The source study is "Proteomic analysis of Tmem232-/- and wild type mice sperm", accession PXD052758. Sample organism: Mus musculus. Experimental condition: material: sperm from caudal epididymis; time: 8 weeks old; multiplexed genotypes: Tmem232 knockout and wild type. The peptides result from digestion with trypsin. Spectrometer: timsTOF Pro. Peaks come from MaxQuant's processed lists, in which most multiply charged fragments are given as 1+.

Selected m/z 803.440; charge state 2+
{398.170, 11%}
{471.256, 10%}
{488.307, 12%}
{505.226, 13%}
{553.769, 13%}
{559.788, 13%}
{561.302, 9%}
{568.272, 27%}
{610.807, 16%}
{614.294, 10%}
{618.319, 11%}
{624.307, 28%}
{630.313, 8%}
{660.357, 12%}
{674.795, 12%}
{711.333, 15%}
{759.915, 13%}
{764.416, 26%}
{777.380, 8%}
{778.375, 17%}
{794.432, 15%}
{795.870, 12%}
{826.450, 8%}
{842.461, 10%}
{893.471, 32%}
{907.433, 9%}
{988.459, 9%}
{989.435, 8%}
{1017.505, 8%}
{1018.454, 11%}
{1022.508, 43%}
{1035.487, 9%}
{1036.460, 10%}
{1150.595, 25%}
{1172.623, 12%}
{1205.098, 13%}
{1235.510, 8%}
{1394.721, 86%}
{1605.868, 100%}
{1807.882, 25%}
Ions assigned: 488.307: y4 | 764.416: y6 +FE | 1022.508: y8 +EE | 1150.595: y9 +K | 842.461: b7 | 559.788: b9++ +FE | 624.307: b10++ +E | 794.432: prec-H2O++ | 1605.868: prec | 505.226: int FEEV
Best match: VIKDKEEFEEVLK (99%)
Modified residues: none | Formula: C73H120N16O24 | Theoretical neutral mass: 1604.8661 Da | Bond coverage: 5 of 12 | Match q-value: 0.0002 | From protein: Thioredoxin domain-containing protein 2 (Txndc2, Q6P902) | Residues: 414-426 | Protein's organism: Mus musculus | Observed mass: 1604.865 Da | Order taken from the database: V1-D4, F8-E9, V11-K13